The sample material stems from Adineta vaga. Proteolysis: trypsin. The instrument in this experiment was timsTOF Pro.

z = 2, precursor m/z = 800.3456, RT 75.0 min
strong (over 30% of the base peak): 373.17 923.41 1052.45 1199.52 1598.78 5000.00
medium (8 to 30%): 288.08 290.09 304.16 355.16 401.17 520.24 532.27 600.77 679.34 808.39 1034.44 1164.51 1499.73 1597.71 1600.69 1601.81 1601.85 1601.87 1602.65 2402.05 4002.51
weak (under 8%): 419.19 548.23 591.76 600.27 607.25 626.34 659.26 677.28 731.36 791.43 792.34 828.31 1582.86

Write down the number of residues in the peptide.
Residues: 13.

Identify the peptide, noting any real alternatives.
* DDGIFEDDFIEER - 0.99

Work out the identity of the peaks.
288.08,b3
304.16,y2
373.17,a4
401.17,b4
520.24,a5
548.23,b5
600.27,y9^2
600.77,y9^2 iso1
659.26,b6-H2O
677.28,b6
808.39,y6
923.41,y7
1034.44,y8-H2O
1052.45,y8
1199.52,y9

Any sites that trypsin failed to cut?
There are none.

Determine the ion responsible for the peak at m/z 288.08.
The ion b3 accounts for m/z 288.08: the first 3 residues (DDG), charge 1+.

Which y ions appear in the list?
y2, y6, y7, y8 and y9.

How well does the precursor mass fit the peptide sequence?
+1.9 ppm, based on a calculated m/z of 800.3441.